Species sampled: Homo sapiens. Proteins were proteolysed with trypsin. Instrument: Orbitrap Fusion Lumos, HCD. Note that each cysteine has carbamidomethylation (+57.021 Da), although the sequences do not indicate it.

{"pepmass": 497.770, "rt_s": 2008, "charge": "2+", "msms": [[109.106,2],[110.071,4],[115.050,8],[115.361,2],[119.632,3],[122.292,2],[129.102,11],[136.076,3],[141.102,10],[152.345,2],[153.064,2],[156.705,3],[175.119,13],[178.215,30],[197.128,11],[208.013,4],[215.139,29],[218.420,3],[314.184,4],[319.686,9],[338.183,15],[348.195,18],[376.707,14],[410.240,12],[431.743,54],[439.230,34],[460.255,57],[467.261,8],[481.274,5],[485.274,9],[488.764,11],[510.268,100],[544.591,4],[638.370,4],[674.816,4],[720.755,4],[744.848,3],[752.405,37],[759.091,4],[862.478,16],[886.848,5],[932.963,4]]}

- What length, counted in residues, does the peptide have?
  Its length is 7 residues.

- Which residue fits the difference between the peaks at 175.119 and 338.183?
  Gap of 163.064 observed, consistent with residue mass 163.063 for tyrosine (Y).

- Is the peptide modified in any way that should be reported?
  Yes. Modification entry: a diglycine remnant of ubiquitin on K3.

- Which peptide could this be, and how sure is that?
  ELK(+114.04)ATYR
ID confidence: 99%
Alternatives: none close

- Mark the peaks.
  175.12: y_1, 338.18: y_2, 439.23: y_3, 510.27: y_4, 752.41: y_5, 376.71: y_5++, 485.27: b_3, 467.26: b_3-H2O, 215.14: a_2, 488.76: p-H2O++, 314.18: internal K(+114.04)A, 136.08: immonium Y

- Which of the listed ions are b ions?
  b3.

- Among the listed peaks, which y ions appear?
  y1, y2, y3, y4 and y5.